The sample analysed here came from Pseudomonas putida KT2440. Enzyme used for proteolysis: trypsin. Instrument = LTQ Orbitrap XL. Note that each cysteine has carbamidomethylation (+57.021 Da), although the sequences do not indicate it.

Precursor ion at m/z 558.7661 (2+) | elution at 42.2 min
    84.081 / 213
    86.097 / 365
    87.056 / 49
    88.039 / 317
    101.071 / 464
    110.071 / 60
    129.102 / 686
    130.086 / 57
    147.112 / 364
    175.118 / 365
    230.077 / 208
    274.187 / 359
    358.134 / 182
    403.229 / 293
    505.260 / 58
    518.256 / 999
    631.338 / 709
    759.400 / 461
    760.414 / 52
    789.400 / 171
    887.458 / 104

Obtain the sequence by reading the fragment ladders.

The precursor at m/z 558.7661 with charge 2+ has a neutral mass of 1115.518 Da.

y ladder, read from the C-terminal end, beginning with water plus a proton (19.018):
y1 175.118: +156.100 = R
y2 274.187: +99.069 = V
y3 403.229: +129.042 = E
y4 518.256: +115.027 = maybe D
y5 631.338: +113.082 = L/I
y6 759.400: +128.062 = Q
y7 887.458: +128.058 = Q
End of the y ladder to MH+: 229.07 = possibly D + N (order not shown)

b ladder as read from the N-terminus, with a proton (1.007) as the base:
b2 230.077: +229.070 = possibly D + N (order not shown)
b3 358.134: +128.057 = Q

What the steps support is (229.070 Da)QQL(115.027 Da)EVR; they leave the rest open. L = Leu or Ile.

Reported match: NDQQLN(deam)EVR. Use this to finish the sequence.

The gap of 229.070 is ND, calculated 229.070.
The gap of 115.027 is N(deam), calculated 115.027.
Peptide mass: 1115.521 Da (calculated).

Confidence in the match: 0.99
Fragment annotation:
ion	m/z
y1	175.118
y2	274.187
y3	403.229
y4	518.256
y5	631.338
y6	759.400
y7	887.458
b2	230.077
b3	358.134
a1	87.056
Imm-L/I	86.097
Imm-D	88.039
Imm-Q	101.071